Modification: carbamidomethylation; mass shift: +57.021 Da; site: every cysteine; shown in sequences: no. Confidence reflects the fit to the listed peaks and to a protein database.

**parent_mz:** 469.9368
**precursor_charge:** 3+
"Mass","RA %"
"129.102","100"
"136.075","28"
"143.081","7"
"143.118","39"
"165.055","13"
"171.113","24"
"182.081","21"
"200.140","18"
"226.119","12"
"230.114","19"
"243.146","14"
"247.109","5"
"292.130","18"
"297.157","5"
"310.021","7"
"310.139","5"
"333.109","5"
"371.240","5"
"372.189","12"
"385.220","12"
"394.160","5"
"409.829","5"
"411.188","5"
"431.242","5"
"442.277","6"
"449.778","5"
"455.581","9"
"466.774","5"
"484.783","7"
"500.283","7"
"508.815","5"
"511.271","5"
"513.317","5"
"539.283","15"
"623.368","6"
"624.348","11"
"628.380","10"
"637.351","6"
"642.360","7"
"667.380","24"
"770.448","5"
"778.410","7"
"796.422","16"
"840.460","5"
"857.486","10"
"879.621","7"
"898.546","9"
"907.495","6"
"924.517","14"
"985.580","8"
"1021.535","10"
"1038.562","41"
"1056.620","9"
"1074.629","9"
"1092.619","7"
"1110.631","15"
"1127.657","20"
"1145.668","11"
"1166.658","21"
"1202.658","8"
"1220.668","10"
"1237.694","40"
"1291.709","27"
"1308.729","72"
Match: VAAKNKEKKTQY, 99%
Theoretical neutral mass: 1406.7882 Da; Cleavages seen: 11 of 11; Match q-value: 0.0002; From protein: Large ribosomal subunit protein uL30 (rpl-7, O01802); Protein positions: 35-46; Organism: Caenorhabditis elegans; Measured neutral mass: 1406.789 Da; Specificity: one end was not made by the enzyme; Order taken from the database: none
Explained peaks: 136.075 = imm Y, 143.081 = AA internal, 143.118 = a2, 171.113 = b2, 182.081 = y1, 200.140 = AK internal, 230.114 = TQ internal, 243.146 = KN internal, 292.130 = y2-H2O, 310.139 = y2, 371.240 = KNK internal, 372.189 = NKE internal, 385.220 = AAKN internal, 394.160 = y3-NH3, 411.188 = y3, 442.277 = AKNK internal, 500.283 = KNKE internal, 511.271 = y8-NH3²⁺, 539.283 = y4, 667.380 = y5, 778.410 = y6-H2O, 796.422 = y6, 907.495 = y7-NH3, 924.517 = y7, 1021.535 = y8-NH3, 1038.562 = y8, 1166.658 = y9, 1220.668 = y10-NH3, 1237.694 = y10, 1291.709 = y11-NH3, 1308.729 = y11

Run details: The specimen is from Caenorhabditis elegans. Sample details: strain: syp-4::ha(ie29); gfp::cosa-1(meIs8); genotype: HA-tagged SYP-4, GFP-tagged COSA-1; material: meiotic nuclei from germline; time: young adult (48 hours after L1); medium: peptone-enriched nematode growth medium with E. coli OP50; treatment: bait: anti-HA antibody (SYP-4::HA); extract: anti-HA immunoprecipitation, in-gel digestion. The sample was digested using chymotrypsin.